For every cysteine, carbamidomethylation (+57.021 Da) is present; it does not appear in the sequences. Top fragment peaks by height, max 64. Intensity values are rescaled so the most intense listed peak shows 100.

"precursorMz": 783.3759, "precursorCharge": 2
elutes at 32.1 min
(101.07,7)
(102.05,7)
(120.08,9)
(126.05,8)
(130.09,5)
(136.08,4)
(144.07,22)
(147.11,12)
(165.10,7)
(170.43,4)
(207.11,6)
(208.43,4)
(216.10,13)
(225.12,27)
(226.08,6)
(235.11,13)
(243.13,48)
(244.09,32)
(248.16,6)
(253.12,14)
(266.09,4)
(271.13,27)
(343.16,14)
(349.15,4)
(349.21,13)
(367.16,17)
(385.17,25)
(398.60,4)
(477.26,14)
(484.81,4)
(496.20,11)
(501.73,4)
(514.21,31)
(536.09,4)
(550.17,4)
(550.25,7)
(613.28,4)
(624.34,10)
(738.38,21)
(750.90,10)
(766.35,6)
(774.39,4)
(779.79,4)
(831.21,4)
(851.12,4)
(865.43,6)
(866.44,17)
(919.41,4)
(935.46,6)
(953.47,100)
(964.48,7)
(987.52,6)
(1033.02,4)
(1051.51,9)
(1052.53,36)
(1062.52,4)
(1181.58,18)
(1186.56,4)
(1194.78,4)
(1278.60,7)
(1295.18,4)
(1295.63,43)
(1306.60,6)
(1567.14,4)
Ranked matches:
1) [Acetyl]-EVNEVSQNFQTTK, secure
Formula: C66H104N18O26; Calculated mass: 1564.7369 Da; Protein: Protein Niban 1 (NIBAN1, Q9BZQ8); Position in protein: 372-384; Measured neutral mass: 1564.737 Da
Assigned peaks:
immonium Q 101.07
immonium E 102.05
immonium F 120.08
y1-NH3 130.09
a1 144.07
y1 147.11
internal-SQ 216.10
internal-NE-H2O 226.08
a2 243.13
internal-NE 244.09
y2 248.16
b2-H2O 253.12
b2 271.13
internal-VNE 343.16
y3 349.21
b3-H2O 367.16
b3 385.17
y4 477.26
b4-H2O 496.20
b4 514.21
b5 613.28
y5 624.34
y6 738.38
y7 866.44
y8-H2O 935.46
y8 953.47
y9 1052.53
y10 1181.58
y11-NH3 1278.60
y11 1295.63

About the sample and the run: Origin (species): Homo sapiens. The proteins underwent trypsin digestion. The peptide ions were fragmented by HCD.